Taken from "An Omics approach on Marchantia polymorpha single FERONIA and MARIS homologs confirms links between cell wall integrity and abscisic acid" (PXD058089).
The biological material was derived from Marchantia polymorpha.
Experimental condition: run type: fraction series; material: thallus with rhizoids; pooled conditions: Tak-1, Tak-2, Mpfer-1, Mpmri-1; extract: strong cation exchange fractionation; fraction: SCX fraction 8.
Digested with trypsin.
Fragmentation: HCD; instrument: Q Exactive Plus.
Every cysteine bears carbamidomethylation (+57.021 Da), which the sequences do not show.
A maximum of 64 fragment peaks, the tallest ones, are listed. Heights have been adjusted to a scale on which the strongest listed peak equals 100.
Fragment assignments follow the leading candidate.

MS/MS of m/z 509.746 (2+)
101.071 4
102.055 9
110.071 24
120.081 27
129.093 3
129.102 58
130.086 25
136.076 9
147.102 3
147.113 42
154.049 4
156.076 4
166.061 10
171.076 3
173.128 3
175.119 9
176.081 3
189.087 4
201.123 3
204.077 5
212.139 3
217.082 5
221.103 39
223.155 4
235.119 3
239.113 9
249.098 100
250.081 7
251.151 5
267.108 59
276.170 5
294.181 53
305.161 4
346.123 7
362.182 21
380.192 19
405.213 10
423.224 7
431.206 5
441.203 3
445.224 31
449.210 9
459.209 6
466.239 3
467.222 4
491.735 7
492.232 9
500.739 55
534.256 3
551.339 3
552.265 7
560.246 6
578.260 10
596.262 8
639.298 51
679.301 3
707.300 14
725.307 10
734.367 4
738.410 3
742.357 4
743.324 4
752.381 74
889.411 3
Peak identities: 249.098 = b(2)-H2O; 752.381 = y(6); 267.108 = b(2); 129.102 = y(1)-H2O; 500.739 = p-H2O++; 294.181 = y(2); 639.298 = y(5); 147.113 = y(1); 445.224 = y(7)++; 120.081 = Imm-F; 130.086 = y(1)-NH3; 110.071 = Imm-H; 362.182 = b(3)-H2O; 380.192 = b(3); 707.300 = b(6)-H2O; 578.260 = b(5)-H2O; 405.213 = y(3)-H2O; 725.307 = b(6); 239.113 = a(2); 102.055 = a(1); 449.210 = b(4)-H2O; 596.262 = b(5); 346.123 = SEE internal; 552.265 = y(4); 423.224 = y(3); 459.209 = LSEE internal; 276.170 = y(2)-H2O; 217.082 = SE internal; 251.151 = HL internal; 189.087 = SE-CO internal; 467.222 = b(4); 223.155 = HL-CO internal; 734.367 = y(6)-H2O; 534.256 = y(4)-H2O; 173.128 = LS-CO internal; 201.123 = LS internal
ID: EHLSEEFK
ID confidence: firm, 99%
Modified residues: none
Formula: C45H67N11O16
Explained intensity: 83%
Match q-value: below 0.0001
Protein's organism: Marchantia polymorpha